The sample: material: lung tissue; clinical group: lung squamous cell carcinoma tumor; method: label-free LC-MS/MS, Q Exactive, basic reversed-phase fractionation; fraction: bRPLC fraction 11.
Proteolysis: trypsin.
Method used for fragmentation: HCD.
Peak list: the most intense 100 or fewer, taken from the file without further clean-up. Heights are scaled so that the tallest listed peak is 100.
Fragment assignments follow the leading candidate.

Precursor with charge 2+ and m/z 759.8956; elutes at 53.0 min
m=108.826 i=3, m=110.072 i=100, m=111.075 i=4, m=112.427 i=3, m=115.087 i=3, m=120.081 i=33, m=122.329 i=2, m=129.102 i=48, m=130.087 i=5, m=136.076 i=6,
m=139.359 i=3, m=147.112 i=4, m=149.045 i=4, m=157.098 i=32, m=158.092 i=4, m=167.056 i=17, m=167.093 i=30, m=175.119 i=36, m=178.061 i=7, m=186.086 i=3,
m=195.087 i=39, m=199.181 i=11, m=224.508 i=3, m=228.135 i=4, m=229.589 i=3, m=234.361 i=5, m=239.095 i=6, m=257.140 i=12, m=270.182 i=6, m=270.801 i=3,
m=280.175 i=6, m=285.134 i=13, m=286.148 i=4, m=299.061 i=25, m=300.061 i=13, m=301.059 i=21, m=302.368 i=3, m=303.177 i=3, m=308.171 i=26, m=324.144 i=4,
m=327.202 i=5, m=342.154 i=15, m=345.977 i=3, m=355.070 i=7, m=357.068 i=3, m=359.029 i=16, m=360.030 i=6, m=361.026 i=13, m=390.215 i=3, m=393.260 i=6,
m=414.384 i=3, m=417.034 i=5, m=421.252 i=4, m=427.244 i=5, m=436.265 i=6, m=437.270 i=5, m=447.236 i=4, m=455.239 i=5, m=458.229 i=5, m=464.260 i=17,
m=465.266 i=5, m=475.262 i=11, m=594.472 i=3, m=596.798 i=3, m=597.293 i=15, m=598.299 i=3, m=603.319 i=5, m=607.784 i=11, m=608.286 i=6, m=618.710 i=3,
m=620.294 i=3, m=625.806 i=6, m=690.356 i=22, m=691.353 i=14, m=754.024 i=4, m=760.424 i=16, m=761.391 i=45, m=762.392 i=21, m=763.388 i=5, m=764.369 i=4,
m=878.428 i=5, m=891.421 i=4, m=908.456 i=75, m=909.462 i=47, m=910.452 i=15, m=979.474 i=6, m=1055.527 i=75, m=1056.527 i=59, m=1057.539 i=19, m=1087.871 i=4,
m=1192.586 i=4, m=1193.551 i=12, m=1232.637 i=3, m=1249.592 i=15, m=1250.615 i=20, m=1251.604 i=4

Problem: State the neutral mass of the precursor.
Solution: Applying (m/z − 1.00728) × 2 yields 1517.777 Da.

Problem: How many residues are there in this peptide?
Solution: 13 residues long.

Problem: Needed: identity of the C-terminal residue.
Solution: Residue: arginine (R).

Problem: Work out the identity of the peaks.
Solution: 110.072 imm(H), 111.075 imm(H) M+1, 120.081 imm(F), 129.102 a1, 157.098 b1, 158.092 y1-NH3, 167.093 internal GH-CO, 175.119 y1, 195.087 internal GH, 257.140 internal HF-CO, 270.182 b2, 285.134 internal HF, 286.148 y2-NH3, 303.177 y2, 308.171 internal IGH, 327.202 b3, 342.154 internal GHF, 436.265 a4, 455.239 internal IGHF, 458.229 y4-NH3, 464.260 b4, 465.266 b4 M+1, 475.262 y4, 596.798 y10++, 603.319 y5, 690.356 y6, 891.421 y8-NH3, 908.456 y8, 909.462 y8 M+1, 1055.527 y9, 1056.527 y9 M+1, 1057.539 y9 M+2, 1192.586 y10, 1249.592 y11

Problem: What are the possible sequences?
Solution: [+43.0058]-IIGHFFASQTAQR - near certain, 99%

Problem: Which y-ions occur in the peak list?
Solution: y1, y2, y4, y5, y6, y8, y9, y10 and y11.

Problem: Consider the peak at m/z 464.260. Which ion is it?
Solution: m/z 464.260, ion b4, the first 4 residues (IIGH), charge 1+.

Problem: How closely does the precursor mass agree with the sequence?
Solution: Error in ppm: +1.8 (calculated m/z 759.8942).

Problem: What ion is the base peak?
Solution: m/z 110.072 = imm(H); the immonium ion of histidine.